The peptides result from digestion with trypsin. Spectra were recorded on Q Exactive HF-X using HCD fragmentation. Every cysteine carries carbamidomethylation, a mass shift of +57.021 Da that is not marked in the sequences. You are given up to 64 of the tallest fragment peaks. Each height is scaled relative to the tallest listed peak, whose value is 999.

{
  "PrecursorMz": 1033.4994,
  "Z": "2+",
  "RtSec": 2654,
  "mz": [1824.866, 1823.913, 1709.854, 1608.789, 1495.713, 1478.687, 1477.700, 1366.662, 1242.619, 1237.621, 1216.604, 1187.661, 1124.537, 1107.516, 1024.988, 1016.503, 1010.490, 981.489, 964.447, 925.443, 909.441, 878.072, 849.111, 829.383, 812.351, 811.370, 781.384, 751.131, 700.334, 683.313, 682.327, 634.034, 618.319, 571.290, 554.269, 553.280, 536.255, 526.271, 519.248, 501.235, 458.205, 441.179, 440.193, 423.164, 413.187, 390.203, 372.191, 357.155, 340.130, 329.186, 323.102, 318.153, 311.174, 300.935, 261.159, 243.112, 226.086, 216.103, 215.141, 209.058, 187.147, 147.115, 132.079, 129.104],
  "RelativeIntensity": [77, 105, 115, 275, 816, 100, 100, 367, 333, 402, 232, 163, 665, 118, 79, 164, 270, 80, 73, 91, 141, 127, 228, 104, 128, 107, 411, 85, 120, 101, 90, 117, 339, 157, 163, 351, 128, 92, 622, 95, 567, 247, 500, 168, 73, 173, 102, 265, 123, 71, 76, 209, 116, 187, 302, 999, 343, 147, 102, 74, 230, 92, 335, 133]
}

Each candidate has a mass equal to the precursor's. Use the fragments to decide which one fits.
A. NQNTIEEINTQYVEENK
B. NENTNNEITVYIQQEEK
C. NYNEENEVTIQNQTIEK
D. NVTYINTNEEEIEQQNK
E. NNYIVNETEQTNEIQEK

The peptide is NQNTIEEINTQYVEENK (A). Compare the matched b and y ions: 20 for A, 1 for B, 1 for C, 2 for D and 2 for E.

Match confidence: near certain, 99%
Fragment matches:
mz,ion
129.104,y1-H2O
147.115,y1
187.147,int TI-CO
215.141,int TI
216.103,int NT
226.086,b2-NH3
243.112,b2
261.159,y2
311.174,int NTI-H2O
329.186,int NTI
340.130,b3-NH3
357.155,b3
372.191,y3-H2O
390.203,y3
440.193,b4-H2O
441.179,b4-NH3
458.205,b4
501.235,y4-H2O
519.248,y4
553.280,b5-H2O
554.269,b5-NH3
571.290,b5
618.319,y5
682.327,b6-H2O
683.313,b6-NH3
700.334,b6
781.384,y6
811.370,b7-H2O
812.351,b7-NH3
829.383,b7
909.441,y7
925.443,b8-NH3
1010.490,y8
1024.988,p-NH3++
1107.516,y9-NH3
1124.537,y9
1237.621,y10
1366.662,y11
1477.700,y12-H2O
1478.687,y12-NH3
1495.713,y12
1608.789,y13
1709.854,y14